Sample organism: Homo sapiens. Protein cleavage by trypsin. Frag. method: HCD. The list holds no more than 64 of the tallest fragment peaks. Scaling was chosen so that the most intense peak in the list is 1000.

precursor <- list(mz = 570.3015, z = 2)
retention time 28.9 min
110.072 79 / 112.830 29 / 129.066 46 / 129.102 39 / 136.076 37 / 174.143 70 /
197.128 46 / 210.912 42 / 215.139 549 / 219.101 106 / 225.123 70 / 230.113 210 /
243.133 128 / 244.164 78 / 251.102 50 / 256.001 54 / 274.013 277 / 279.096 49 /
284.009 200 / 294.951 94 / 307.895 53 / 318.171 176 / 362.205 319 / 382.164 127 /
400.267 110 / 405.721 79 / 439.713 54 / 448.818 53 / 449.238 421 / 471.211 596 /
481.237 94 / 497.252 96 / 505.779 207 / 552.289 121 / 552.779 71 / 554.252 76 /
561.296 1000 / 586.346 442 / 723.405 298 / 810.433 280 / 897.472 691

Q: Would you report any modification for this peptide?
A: No, nothing to report.

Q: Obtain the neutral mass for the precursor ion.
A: That works out to 1138.588 Da: (m/z − 1.00728) × 2.

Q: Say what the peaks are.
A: y2 +PK at 244.164 | y3 +R at 400.267 | y4 +W at 586.346 | y5 +H at 723.405 | y5^2 at 362.205 | y6 +S at 810.433 | y6^2 at 405.721 | y7 +S at 897.472 | y7^2 at 449.238 | y8^2 +L at 505.779 | b2 +EL at 243.133 | b5 +SSH at 554.252 | b8^2 +WRP at 497.252 | y1-H2O at 129.102 | b2-H2O at 225.123 | b7-H2O^2 at 439.713 | a2 at 215.139 | prec-H2O^2 at 561.296 | H immonium at 110.072

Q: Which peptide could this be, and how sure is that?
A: ELSSHWRPK (confidence 0.99)

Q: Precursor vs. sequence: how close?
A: Theory gives m/z 570.3014; the error is then +0.1 ppm.

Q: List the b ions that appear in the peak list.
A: b2, b5 and b8.

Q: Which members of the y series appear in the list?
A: y2, y3, y4, y5, y6, y7 and y8.

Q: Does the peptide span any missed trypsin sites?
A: Zero missed sites.